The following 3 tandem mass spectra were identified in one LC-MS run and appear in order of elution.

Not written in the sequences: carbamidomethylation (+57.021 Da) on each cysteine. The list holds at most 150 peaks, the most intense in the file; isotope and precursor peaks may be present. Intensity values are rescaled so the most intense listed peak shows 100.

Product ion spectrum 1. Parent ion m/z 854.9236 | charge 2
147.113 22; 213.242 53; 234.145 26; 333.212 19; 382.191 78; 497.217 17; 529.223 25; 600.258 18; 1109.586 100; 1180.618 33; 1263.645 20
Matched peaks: 147.113 (y1); 234.145 (y2); 333.212 (y3); 1109.586 (y10); 1180.618 (y11); 382.191 (b3); 529.223 (b4); 600.258 (b5)
Shortlist:
- MIHM[+15.9949]APYTQSSIVSK, probability 90%

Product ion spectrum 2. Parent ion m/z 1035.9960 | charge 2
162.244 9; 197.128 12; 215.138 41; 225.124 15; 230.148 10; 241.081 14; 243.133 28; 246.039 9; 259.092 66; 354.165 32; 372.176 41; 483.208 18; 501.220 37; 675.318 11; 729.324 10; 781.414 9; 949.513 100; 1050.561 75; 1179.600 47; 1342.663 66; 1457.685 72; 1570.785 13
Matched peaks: 781.414 (y7); 949.513 (y9); 1050.561 (y10); 1179.600 (y11); 1342.663 (y12); 1457.685 (y13); 1570.785 (y14); 243.133 (b2); 372.176 (b3); 501.220 (b4); 729.324 (b6); 225.124 (b2-H2O); 354.165 (b3-H2O); 483.208 (b4-H2O); 215.138 (a2); 230.148 (internal TK); 241.081 (internal EE-H2O); 259.092 (internal EE)
Shortlist:
- ELEELDYETPANSGFTKK, probability 99%

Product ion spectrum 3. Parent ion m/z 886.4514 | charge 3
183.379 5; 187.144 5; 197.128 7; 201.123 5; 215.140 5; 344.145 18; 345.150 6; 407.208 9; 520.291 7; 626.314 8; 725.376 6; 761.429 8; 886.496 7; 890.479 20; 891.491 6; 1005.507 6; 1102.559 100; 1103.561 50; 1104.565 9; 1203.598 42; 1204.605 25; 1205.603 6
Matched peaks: 407.208 (y3); 520.291 (y4); 761.429 (y6); 890.479 (y7); 1005.507 (y8); 1102.559 (y9); 1203.598 (y10); 197.128 (b2); 626.314 (b6); 725.376 (b7); 187.144 (internal TL-CO); 201.123 (internal LS); 215.140 (internal TL); 1103.561 (y9 isotope); 1104.565 (y9 2nd isotope); 1204.605 (y10 isotope); 1205.603 (y10 2nd isotope)
Shortlist:
- VPLSNDVQSWNTLTPDEQLLTMR, probability 90%

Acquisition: Sample species: Microbacterium sp. Conditions of this sample: strain: HG3. The enzyme used for digestion was trypsin. Instrument of acquisition: Q Exactive HF.